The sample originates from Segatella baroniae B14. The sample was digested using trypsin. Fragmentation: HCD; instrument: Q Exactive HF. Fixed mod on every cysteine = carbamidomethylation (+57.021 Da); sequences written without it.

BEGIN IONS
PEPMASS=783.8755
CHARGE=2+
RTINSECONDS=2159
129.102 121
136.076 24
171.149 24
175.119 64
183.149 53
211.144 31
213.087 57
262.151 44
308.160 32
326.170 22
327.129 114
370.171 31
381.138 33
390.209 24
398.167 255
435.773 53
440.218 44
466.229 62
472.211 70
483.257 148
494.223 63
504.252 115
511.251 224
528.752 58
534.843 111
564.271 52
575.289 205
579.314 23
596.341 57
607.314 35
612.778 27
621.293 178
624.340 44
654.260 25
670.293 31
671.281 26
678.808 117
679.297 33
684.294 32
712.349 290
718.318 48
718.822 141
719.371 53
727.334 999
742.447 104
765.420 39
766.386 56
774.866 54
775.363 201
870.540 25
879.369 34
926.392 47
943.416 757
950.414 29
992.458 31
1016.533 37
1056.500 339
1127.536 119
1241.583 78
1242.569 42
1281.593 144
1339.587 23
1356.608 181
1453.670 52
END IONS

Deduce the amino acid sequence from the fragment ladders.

Neutral mass 1565.736 Da (precursor m/z 783.8755, 2+).

For the y series, read from the C-terminus and start from water plus a proton (19.018):
y1 175.119: +156.101 = R
y2 262.151: +87.032 = S
y3 390.209: +128.058 = Q
y4 504.252: +114.043 = N
y5 575.289: +71.037 = A
y6 712.349: +137.060 = H
y8 943.416: +231.067 = maybe A + C(+57.02); order not shown
y9 1056.500: +113.084 = L/I
y10 1127.536: +71.036 = A
y11 1241.583: +114.047 = N
y12 1356.608: +115.025 = D
y13 1453.670: +97.062 = P
What remains between the final y ion and the whole peptide (MH+)? 113.07 = L/I

b ions: N-terminus first, starting mass one proton (1.007):
b2 211.144: +210.137 = maybe L/I + P; order not shown
b3 326.170: +115.026 = D
b4 440.218: +114.048 = N
b5 511.251: +71.033 = A
b6 624.340: +113.089 = L/I
b? 992.458: +368.118 = residues not identified by this step

Partial sequence: LPDNAL[231.067 Da]HANQSR. I and L are not distinguished.

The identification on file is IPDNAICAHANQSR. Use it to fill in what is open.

231.067: C(+57.02)A, 231.068 by calculation
Whole peptide: calculated 1565.737 Da, measured 1565.736.

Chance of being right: 99%
Ions assigned: {"y1": 175.119, "y2": 262.151, "y3": 390.209, "y4": 504.252, "y5": 575.289, "y6": 712.349, "y8": 943.416, "y8++": 472.211, "y9": 1056.500, "y9++": 528.752, "y10": 1127.536, "y10++": 564.271, "y11": 1241.583, "y11++": 621.293, "y12": 1356.608, "y12++": 678.808, "y13": 1453.670, "y13++": 727.334, "b2": 211.144, "b3": 326.170, "b4": 440.218, "b5": 511.251, "b6": 624.340, "b9": 992.458, "y8-NH3": 926.392, "y11-NH3++": 612.778, "y12-NH3": 1339.587, "y12-NH3++": 670.293, "y13-NH3++": 718.822, "b3-H2O": 308.160, "b5-NH3": 494.223, "b6-NH3": 607.314, "a2": 183.149, "a5": 483.257, "a6": 596.341, "prec-H2O++": 774.866, "prec-NH3++": 775.363, "internal PD": 213.087, "internal PDN": 327.129, "internal PDNA": 398.167, "internal PDNAIC": 671.281}